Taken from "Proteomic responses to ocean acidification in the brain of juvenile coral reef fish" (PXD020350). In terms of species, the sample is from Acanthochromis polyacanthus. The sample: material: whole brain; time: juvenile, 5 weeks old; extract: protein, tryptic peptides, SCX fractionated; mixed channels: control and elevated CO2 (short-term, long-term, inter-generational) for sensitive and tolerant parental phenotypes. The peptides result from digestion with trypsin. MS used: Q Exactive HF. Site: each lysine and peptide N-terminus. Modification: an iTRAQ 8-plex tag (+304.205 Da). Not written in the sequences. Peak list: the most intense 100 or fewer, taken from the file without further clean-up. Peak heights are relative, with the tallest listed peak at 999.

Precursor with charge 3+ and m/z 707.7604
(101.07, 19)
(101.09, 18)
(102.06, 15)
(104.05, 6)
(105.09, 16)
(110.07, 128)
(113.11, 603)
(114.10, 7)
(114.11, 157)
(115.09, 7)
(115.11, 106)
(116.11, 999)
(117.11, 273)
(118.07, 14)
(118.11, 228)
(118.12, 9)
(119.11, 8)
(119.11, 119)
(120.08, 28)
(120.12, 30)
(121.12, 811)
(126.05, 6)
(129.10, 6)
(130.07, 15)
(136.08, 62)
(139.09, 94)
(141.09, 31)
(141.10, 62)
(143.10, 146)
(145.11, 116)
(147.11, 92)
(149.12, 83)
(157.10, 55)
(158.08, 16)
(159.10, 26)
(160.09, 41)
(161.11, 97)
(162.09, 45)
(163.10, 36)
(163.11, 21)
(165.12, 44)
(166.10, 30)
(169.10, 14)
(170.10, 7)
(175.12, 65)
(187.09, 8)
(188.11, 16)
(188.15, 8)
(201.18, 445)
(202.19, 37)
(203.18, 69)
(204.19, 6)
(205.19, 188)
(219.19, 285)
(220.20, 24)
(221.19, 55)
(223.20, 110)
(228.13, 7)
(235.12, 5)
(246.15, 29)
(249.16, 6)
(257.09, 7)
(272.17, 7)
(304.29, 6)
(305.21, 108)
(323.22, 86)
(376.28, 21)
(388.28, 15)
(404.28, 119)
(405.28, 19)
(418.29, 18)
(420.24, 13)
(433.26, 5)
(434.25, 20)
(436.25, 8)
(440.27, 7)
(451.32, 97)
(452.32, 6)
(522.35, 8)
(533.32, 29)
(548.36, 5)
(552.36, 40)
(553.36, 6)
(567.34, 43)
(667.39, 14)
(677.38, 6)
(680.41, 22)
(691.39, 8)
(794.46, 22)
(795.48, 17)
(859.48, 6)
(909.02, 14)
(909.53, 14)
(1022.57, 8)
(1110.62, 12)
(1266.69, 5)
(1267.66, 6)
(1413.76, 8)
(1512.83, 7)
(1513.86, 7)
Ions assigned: 451.32 y1 +K | 552.36 y2 +T | 667.39 y3 +D | 859.48 y9 2+ | 404.28 b1 +V | 567.34 b2 +Y | 680.41 b3 +I | 794.46 b4 +N | 1022.57 b6 +LD | 376.28 a1 | 136.08 Imm-Y | 305.21 cleaved tag | 113.11 reporter ion | 114.10 reporter ion | 114.11 reporter ion | 115.11 reporter ion | 116.11 reporter ion | 117.11 reporter ion | 118.11 reporter ion | 118.12 reporter ion | 119.11 reporter ion | 119.11 reporter ion | 120.12 reporter ion | 121.12 reporter ion | 405.28 b1 iso1 | 452.32 y1 iso1 | 553.36 y2 iso1
Candidate: VYINLDKDTK
Conf.: highly likely
Calculated monoisotopic mass: 2120.2609 Da; Error: -0.7 ppm; From protein: NADH dehydrogenase [ubiquinone] iron-sulfur protein 6, mitochondrial (A0A3Q1G130); Location: 115-124; Measured neutral mass: 2120.259 Da; Residues whose order the peaks leave open: L5-D6